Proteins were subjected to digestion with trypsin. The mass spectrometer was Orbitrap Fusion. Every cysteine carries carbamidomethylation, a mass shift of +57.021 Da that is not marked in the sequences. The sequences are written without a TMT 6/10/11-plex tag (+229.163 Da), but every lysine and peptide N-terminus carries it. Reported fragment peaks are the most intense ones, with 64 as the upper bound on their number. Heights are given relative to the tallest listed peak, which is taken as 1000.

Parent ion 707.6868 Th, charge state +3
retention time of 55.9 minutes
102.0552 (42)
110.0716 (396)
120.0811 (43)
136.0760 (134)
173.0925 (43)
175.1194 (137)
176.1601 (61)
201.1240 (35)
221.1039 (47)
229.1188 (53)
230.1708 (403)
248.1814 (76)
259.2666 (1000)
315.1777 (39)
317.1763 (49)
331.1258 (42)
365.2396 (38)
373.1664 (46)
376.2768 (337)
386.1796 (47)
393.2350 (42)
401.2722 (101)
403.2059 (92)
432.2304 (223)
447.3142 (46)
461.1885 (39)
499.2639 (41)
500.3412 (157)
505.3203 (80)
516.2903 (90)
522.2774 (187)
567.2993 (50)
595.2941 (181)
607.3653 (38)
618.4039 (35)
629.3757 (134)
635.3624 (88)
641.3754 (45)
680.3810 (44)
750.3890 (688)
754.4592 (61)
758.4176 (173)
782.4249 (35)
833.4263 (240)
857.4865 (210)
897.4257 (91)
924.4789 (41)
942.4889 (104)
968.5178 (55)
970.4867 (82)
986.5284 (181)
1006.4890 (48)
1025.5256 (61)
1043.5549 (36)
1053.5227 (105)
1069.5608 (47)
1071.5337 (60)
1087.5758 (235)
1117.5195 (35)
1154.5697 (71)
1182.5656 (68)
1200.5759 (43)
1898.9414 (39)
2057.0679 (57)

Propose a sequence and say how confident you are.
YEIDM(+15.99)HTEVEIIGGNR
Probability correct: 0.99
Next best: none

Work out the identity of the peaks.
[(102.06, "imm E"), (110.07, "imm H"), (136.08, "imm Y"), (175.12, "y1+"), (201.12, "ID-CO internal"), (229.12, "ID internal"), (230.17, "whole tag"), (365.24, "a1+"), (386.18, "y4-NH3+"), (393.24, "b1+"), (403.21, "y4+"), (499.26, "y5-NH3+"), (516.29, "y5+"), (522.28, "b2+"), (607.37, "a3+"), (629.38, "y6+"), (635.36, "b3+"), (750.39, "b4+"), (758.42, "y7+"), (833.43, "b5-CH4SO+"), (857.49, "y8+"), (897.43, "b5+"), (968.52, "y9-H2O+"), (970.49, "b6-CH4SO+"), (986.53, "y9+"), (1069.56, "y10-H2O+"), (1071.53, "b7-CH4SO+"), (1087.58, "y10+"), (1117.52, "b7-H2O+"), (1200.58, "b8-CH4SO+")]